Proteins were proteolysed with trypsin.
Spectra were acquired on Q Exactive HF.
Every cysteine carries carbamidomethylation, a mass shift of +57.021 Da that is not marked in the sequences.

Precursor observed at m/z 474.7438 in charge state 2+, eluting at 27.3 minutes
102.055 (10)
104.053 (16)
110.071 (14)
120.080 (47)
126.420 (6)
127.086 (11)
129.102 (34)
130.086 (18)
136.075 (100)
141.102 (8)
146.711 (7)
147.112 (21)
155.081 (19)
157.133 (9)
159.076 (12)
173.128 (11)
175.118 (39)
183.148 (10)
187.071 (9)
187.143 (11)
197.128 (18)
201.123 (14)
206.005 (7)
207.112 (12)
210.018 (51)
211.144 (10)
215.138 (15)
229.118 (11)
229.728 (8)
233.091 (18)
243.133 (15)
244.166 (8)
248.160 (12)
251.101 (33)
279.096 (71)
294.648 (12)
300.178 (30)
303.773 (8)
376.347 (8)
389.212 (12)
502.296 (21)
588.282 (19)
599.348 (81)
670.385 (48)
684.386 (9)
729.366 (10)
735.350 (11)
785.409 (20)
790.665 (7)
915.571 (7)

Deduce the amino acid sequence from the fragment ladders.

With a charge of 2+, the precursor at m/z 474.7438 amounts to 947.473 Da as a neutral molecule.

Take water plus a proton (19.018) as the start and read the y series from the C-terminus:
y1 175.118: +156.100 = R
y3 389.212: +214.094 = a gap consistent with D + V
y4 502.296: +113.084 = L/I
y5 599.348: +97.052 = P
y6 670.385: +71.037 = A
y7 785.409: +115.024 = D
Difference between MH+ and the last y ion: 163.07 = Y

What the steps support is YDAPL{214.094}R; they leave the rest open. Leu and Ile weigh the same, so both are written L.

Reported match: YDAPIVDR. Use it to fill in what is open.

- VD: calculated 214.095, observed 214.094
The peptide's calculated mass is 947.471 Da.

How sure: almost certain, 99%
Fragment matches: {"136.075": "imm(Y)", "159.076": "internal DA-CO", "175.118": "y1", "183.148": "internal PI-CO", "187.071": "internal DA", "211.144": "internal PI", "251.101": "a2", "279.096": "b2", "300.178": "y5 2+", "389.212": "y3", "502.296": "y4", "599.348": "y5", "670.385": "y6", "785.409": "y7"}